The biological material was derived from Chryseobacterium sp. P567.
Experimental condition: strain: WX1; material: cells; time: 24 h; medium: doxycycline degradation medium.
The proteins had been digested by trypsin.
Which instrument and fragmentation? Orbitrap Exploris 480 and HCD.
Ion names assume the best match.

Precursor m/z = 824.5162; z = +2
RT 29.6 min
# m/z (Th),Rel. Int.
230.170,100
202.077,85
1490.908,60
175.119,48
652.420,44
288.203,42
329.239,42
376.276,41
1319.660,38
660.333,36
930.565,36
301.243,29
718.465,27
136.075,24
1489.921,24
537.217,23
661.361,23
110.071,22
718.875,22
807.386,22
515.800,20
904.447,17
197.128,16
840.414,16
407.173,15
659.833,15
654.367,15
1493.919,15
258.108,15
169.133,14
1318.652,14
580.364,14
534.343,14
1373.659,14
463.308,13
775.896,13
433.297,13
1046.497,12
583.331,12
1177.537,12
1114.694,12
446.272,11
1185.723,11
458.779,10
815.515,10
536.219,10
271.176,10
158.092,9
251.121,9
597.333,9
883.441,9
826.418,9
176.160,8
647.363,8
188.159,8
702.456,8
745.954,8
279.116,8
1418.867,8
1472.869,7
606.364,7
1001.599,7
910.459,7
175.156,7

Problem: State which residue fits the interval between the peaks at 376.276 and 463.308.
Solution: It works out to 87.032, which fits serine (S) (residue mass 87.032).

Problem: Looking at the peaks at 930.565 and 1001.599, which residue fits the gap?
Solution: Gap of 71.034 observed, consistent with residue mass 71.037 for alanine (A).

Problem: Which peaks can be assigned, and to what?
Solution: cleaved tag (230.170); y(1) (376.276); y(2) (463.308); y(3) (534.343); y(8) 2+ (652.420); b(2) (702.456); y(5) (718.465); parent-H2O 2+ (815.515); b(4) (930.565); b(5) (1001.599); b(6) (1114.694); b(7) (1185.723)

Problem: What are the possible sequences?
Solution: [+229.1629]-DK[+229.1629]LDALASK[+229.1629]
Confidence in the match: very high, 99%
Could also be: none close

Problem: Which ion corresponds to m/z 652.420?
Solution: The identity of the m/z 652.420 peak is y(8) 2+: the last 8 residues (KLDALASK), charge 2+.

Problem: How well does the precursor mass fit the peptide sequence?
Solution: Compared with the calculated m/z (824.5161), the error amounts to +0.2 ppm.

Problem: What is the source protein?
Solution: ATP-dependent zinc metalloprotease FtsH (hflB, A0A411DRB5, Chryseobacterium indologenes), residues 599 to 607; the same sequence is also encoded elsewhere (other genes: 1).